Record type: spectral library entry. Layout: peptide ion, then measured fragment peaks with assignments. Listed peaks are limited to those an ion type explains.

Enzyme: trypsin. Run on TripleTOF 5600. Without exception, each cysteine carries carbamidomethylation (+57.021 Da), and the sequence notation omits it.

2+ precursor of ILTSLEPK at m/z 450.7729
129.102	10	y1-H2O
199.179	34	a2
215.138	5	internal LT
227.178	18	b2
243.133	7	internal LE
244.166	60	y2
355.201	19	y3-H2O
385.228	7	y7-H2O++
486.293	10	y4
573.326	18	y5
674.370	100	y6
769.451	12	y7-H2O
787.468	27	y7
900.545	18	precursor
Confidence: 0.99

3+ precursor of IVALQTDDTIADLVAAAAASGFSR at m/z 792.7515
262.153	23	y2
284.200	18	b3
397.285	9	b4
409.218	17	y3
466.244	97	y4
553.272	61	y5
606.302	7	y6-H2O
624.302	65	y6
695.338	49	y7
741.413	8	b7
766.388	94	y8
787.087	15	precursor-NH3+++
837.414	75	y9
890.450	9	y10-H2O
908.458	79	y10
957.490	28	b9
1070.566	15	b10
1256.637	41	b12
1306.680	10	y14
1369.723	41	b13
1468.791	60	b14
1539.826	43	b15
1610.849	44	b16
1681.897	54	b17
2376.234	100	precursor
Confidence: 0.99

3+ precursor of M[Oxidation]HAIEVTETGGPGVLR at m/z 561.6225
102.054	6	Imm-E
155.083	4	internal GP
175.117	8	y1
213.087	6	internal TE-H2O
221.103	21	b2-CH4SO
231.100	6	internal TE
254.151	8	internal PGV
269.126	4	internal GGPG
285.102	22	b2
288.204	16	y2
292.143	11	b3-CH4SO
338.130	4	b3-H2O
356.139	28	b3
387.273	4	y3
444.295	24	y4
469.225	23	b4
484.762	4	y10-H2O++
524.326	5	y5-NH3
534.250	11	b10-H2O++
534.272	8	b5-CH4SO
541.345	23	y5
555.620	23	precursor-H2O+++
581.350	4	y6-NH3
598.269	45	b5
598.368	43	y6
633.339	8	b6-CH4SO
655.391	100	y7
697.337	41	b6
756.438	61	y8
780.371	8	b7-H2O
798.381	13	b7
867.474	8	y9-H2O
885.486	22	y9
909.413	7	b8-H2O
927.427	13	b8
986.522	8	y10
1010.470	7	b9-H2O
1028.473	9	b9
1085.505	4	b10
1142.524	13	b11
Confidence: 0.99

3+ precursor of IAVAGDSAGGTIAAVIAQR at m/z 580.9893
175.117	8	y1
185.127	26	b2
242.146	10	internal AVA
284.197	25	b3
286.154	16	y2-NH3
287.132	6	internal AGGT
303.175	24	y2
357.186	14	y3-NH3
374.212	46	y3
487.305	54	y4
527.276	8	b6
586.364	46	y5
614.305	10	b7
657.402	76	y6
728.441	100	y7
742.368	8	b9
799.393	8	b10
841.538	31	y8
872.447	10	a11
882.443	36	b11-H2O
900.433	30	b11
995.507	4	b12-H2O
1013.511	10	b12
1056.610	12	y11
1084.557	41	b13
1155.603	20	b14
1254.691	8	b15
1367.736	16	b16
1438.787	22	b17
Confidence: 0.99

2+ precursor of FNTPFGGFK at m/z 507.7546
120.079	100	Imm-F
147.113	14	y1
234.124	10	a2
262.119	63	b2
294.185	14	y2
351.197	20	y3
359.169	22	internal PFGG
363.164	19	b3
408.221	49	y4
425.217	14	y8-H2O++
555.291	49	y5
589.271	9	b5-H2O
652.347	12	y6
735.375	39	y7-H2O
753.400	63	y7
849.427	8	y8-H2O
850.396	18	b8-H2O
867.420	18	y8
Confidence: 0.99